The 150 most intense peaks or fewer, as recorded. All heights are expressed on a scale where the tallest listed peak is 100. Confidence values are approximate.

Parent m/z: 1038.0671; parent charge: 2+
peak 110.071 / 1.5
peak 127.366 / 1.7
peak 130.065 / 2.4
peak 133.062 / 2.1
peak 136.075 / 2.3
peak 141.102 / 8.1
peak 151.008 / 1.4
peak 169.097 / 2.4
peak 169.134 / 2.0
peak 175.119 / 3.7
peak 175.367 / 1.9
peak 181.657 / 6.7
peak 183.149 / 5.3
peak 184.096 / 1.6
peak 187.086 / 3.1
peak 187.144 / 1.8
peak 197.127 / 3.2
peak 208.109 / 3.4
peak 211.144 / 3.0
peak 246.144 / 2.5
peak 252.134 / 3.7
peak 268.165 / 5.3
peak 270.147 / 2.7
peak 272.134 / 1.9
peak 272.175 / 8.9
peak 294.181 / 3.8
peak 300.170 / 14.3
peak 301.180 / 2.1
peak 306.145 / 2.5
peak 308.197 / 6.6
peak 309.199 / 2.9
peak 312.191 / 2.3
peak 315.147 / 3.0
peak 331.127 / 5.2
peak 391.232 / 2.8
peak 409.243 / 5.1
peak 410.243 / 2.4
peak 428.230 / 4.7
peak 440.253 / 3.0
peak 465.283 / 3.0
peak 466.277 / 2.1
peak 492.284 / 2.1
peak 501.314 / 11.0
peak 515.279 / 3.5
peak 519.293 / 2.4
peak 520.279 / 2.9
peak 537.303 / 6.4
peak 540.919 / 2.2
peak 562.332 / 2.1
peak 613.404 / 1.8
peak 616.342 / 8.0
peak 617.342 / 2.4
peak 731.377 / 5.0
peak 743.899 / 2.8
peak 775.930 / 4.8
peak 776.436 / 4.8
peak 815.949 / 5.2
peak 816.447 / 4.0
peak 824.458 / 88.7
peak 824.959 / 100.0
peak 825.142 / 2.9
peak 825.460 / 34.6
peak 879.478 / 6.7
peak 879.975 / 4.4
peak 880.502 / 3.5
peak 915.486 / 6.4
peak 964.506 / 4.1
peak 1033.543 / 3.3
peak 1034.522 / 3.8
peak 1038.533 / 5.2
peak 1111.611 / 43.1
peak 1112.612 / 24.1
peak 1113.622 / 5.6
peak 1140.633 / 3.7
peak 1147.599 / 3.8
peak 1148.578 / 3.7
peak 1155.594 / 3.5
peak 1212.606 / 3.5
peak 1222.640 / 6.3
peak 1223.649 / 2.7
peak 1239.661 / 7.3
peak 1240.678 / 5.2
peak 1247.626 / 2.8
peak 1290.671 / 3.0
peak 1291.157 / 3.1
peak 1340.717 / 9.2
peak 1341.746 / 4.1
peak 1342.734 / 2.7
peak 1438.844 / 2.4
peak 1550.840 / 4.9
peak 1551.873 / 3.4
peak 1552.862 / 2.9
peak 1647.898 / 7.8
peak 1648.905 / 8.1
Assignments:
m/z 175.12: y1 +R
m/z 501.31: y4 +LVN
m/z 616.34: y5 +D
m/z 915.49: y8 +AID
m/z 1111.61: y10 +PV
m/z 1239.66: y11 +Q
m/z 1340.72: y12 +T
m/z 1550.84: y14 +PL
m/z 775.93: y14(2+)
m/z 1647.90: y15 +P
m/z 824.46: y15(2+)
m/z 300.17: b2 +LW
m/z 428.23: b3 +Q
m/z 272.13: y2-NH3
m/z 1222.64: y11-NH3
m/z 815.95: y15-NH3(2+)
m/z 879.48: y16-H2O(2+)
m/z 272.18: a2
m/z 169.13: internal-PV-CO
m/z 183.15: internal-PL-CO
m/z 197.13: internal-PV
m/z 211.14: internal-PL
m/z 268.17: internal-PVA
m/z 294.18: internal-PLT-H2O
m/z 308.20: internal-PPL
m/z 312.19: internal-PLT
m/z 315.15: internal-WQ
m/z 409.24: internal-PPLT
m/z 440.25: internal-PLTQ
m/z 537.30: internal-PPLTQ
m/z 309.20: internal-PPL iso1
m/z 410.24: internal-PPLT iso1
m/z 617.34: y5 iso1
m/z 776.44: y14(2+) iso1
m/z 816.45: y15-NH3(2+) iso1
m/z 824.96: y15(2+) iso1
m/z 825.46: y15(2+) iso2
m/z 879.98: y16-H2O(2+) iso1
m/z 1112.61: y10 iso1
m/z 1113.62: y10 iso2
m/z 1223.65: y11-NH3 iso1
m/z 1648.91: y15 iso1
Hits:
* LWQPPLTQPVAIDDLVNR: 99%
Molecular formula: C95H151N25O27 | Calculated monoisotopic mass: 2074.1211 Da | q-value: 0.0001 | From protein: ESX-5 secretion system protein EccC5 (eccC5, P9WNA5) | Location: 810-827

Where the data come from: The sample was taken from Mycobacterium tuberculosis H37Rv. Digested with trypsin. Tandem mass spectra were obtained on Orbitrap Eclipse.